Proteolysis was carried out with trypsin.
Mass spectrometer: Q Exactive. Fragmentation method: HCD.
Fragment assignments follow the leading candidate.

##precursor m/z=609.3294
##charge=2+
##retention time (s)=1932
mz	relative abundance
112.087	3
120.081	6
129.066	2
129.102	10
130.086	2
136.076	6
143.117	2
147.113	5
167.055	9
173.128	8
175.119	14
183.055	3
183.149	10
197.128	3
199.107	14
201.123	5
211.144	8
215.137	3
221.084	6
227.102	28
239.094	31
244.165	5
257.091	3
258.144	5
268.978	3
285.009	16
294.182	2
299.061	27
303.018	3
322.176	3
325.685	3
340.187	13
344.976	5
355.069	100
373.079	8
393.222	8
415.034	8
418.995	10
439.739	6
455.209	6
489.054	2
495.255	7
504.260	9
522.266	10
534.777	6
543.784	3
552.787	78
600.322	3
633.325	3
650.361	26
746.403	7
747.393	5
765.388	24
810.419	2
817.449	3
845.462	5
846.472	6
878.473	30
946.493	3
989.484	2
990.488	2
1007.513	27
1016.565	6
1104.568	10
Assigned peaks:
| m/z | ion |
|---|---|
| 175.12 | y(1) |
| 393.22 | y(3) |
| 522.27 | y(4) |
| 650.36 | y(5) |
| 325.69 | y(5)^2 |
| 765.39 | y(6) |
| 878.47 | y(7) |
| 439.74 | y(7)^2 |
| 1007.51 | y(8) |
| 504.26 | y(8)^2 |
| 1104.57 | y(9) |
| 552.79 | y(9)^2 |
| 211.14 | b(2) |
| 340.19 | b(3) |
| 990.49 | y(8)-17 |
| 495.26 | y(8)-18^2 |
| 543.78 | y(9)-18^2 |
| 322.18 | b(3)-18 |
| 183.15 | a(2) |
| 600.32 | precursor-18^2 |
| 199.11 | internal PE-28 |
| 227.10 | internal PE |
| 258.14 | internal KE |
| 112.09 | imm R-17 |
| 120.08 | imm F |
Peptide matches:
#1 LPELDKEFAR (very high, 99%)
Modifications: none
Monoisotopic mass: 1216.6452 Da
Explained intensity: 51%
Cleavages seen: 8 of 9
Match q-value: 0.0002
Residues whose order the peaks leave open: F8-A9